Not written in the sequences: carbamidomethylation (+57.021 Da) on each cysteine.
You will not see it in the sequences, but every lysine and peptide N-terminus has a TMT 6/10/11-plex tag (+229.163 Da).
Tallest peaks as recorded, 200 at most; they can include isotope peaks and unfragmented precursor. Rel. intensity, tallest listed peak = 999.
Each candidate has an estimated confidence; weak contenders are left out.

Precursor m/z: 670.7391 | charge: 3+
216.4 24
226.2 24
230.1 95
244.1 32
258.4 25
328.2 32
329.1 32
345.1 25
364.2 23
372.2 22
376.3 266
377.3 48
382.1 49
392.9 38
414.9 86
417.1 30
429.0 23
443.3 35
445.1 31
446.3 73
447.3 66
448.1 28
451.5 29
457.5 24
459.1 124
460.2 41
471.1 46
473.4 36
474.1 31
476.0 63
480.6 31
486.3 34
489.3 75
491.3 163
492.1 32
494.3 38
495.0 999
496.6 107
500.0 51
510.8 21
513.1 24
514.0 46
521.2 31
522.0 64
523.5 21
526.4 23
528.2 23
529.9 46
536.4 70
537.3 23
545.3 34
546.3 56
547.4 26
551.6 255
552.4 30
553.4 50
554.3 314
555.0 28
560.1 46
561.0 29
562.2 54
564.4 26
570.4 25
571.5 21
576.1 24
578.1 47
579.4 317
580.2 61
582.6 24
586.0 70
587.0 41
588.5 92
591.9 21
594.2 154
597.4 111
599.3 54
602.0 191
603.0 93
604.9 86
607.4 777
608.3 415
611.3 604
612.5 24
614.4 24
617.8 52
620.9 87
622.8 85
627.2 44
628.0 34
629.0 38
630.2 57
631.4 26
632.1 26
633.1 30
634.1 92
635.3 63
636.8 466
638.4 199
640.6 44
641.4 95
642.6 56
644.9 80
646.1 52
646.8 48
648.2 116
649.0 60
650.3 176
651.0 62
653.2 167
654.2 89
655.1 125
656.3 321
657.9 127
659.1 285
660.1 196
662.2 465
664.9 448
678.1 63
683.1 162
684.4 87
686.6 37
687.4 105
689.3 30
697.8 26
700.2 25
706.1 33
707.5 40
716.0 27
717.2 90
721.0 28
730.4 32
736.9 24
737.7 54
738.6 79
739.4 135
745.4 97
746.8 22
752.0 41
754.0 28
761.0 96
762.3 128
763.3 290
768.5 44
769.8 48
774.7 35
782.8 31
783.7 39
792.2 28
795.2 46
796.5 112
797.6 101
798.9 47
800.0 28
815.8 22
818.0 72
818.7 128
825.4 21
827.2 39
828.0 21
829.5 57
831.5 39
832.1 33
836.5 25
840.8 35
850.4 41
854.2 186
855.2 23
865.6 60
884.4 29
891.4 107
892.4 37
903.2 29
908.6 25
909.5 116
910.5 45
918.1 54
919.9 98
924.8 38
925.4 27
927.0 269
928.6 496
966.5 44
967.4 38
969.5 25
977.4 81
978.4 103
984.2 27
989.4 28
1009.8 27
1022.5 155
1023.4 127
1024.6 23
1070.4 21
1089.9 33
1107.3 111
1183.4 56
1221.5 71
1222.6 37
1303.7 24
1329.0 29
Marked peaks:
376.3	y1
377.3	y1 13C
459.1	b2
460.2	b2 13C
495.0	b5++
551.6	b6++
683.1	y3
796.5	y4
909.5	y5
910.5	y5 13C
1022.5	y6
1023.4	y6 13C
Best hit: TQKGDILLFCK
How sure: 98%
Could also be: nothing close
Modifications: only the fixed ones | Theoretical neutral mass: 2009.1952 Da | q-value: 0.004 | Taxon: Mus musculus | Neutral mass: 2009.195 Da

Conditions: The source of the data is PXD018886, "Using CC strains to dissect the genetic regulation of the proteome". This one is from Mus musculus. Sample conditions: material: liver; strain: Collaborative Cross inbred strains (mixed); mixed: 10 Collaborative Cross mice of both sexes plus pooled reference channel. The peptides come from proteins digested with trypsin. Precursors were fragmented using CID; instrument: Orbitrap Fusion Lumos. Fragment tolerance: 0.5 m/z.